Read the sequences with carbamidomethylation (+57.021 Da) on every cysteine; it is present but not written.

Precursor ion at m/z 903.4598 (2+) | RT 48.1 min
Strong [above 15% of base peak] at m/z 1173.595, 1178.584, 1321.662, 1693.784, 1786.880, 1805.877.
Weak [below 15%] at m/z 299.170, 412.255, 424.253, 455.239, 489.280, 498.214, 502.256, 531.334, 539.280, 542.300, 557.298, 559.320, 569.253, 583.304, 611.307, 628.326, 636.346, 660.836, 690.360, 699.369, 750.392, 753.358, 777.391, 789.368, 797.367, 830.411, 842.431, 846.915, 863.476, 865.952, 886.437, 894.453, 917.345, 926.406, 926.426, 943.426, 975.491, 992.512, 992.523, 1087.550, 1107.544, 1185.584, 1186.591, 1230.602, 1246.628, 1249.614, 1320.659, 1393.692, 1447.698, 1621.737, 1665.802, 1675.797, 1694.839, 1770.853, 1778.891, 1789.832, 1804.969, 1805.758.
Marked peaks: y4 489.28, y5 +F 636.35, y6 +N 750.39, y7 +L 863.48, y8 +Q[Deamidated] 992.51, y9 +D 1107.54, y10 +A 1178.58, y11 +A 1249.61, y15(2+) 846.92, b5 557.30, b6 +A 628.33, b7 +A 699.37, y8-NH3 975.49, y13-NH3 1447.70, y15-NH3 1675.80, b5-H2O 539.28, b6-NH3 611.31, b8-NH3 797.37, b9-NH3 926.41, precursor-H2O(2+) 894.45
Candidate sequences:
1) LLDNTAADQ[Deamidated]LNFSNLR: 0.99
PTMs: deamidation on Q9; Calculated mass: 1804.8955 Da; Bond coverage: 9 of 15; Protein: T9SS C-terminal target domain-containing protein (D1632_04700, A0A3M7LCL1); Residues: 368-383; Measured neutral mass: 1804.905 Da; Order not shown by the fragments: L2-T5, S13-R16

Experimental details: Species of origin: Chryseobacterium nematophagum. Sample details: material: culture supernatant (secreted proteins); time: overnight culture; extract: TCA precipitation. The proteins were cleaved with trypsin. The instrument in this experiment was timsTOF HT.